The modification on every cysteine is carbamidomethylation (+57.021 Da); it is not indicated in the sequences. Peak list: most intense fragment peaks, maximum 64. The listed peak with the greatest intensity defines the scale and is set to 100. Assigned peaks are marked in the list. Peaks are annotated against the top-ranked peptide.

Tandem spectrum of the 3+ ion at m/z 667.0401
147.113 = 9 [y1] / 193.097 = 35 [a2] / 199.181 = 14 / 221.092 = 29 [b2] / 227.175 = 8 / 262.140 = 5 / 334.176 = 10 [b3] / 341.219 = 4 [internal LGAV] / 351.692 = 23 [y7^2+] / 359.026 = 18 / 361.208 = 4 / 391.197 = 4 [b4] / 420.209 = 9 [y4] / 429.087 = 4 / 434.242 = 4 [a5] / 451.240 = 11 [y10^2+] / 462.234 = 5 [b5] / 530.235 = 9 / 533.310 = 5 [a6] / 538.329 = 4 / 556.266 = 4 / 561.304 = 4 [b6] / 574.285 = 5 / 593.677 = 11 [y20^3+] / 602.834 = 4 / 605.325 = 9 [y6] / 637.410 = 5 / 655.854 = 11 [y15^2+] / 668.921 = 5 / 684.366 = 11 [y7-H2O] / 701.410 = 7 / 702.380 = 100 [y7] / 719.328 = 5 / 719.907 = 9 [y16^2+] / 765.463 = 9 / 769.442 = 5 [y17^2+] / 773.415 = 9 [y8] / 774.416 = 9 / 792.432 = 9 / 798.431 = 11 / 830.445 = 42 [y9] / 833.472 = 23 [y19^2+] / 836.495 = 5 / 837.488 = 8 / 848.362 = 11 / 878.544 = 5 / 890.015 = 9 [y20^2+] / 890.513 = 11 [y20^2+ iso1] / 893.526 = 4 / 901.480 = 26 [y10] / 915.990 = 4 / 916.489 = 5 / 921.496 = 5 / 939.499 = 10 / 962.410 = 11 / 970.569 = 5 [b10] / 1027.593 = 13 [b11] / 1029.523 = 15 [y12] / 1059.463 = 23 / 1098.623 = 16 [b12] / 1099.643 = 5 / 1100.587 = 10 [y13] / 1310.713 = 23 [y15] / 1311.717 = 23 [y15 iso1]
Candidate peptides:
1) GYLGAVKPLAGAAGAPGKGSEK, probability 0.99
Precursor mass error: +4.3 ppm
Share of listed intensity explained: 69%
From protein: E3 SUMO-protein ligase CBX4 (CBX4, O00257)
Residues: 206-227
Protein's organism: Homo sapiens
Observed mass: 1998.098 Da
Order not fixed by the main ion series: G1-Y2, P8-L9, G17-K18, G19-E21

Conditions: The sample was obtained from Homo sapiens. Conditions of this sample: strain: U2OS; treatment: hydroxyurea; time: 2 h; extract: His10-SUMO-2 conjugate purification (denaturing). Protease: trypsin. Fragmentation method: HCD.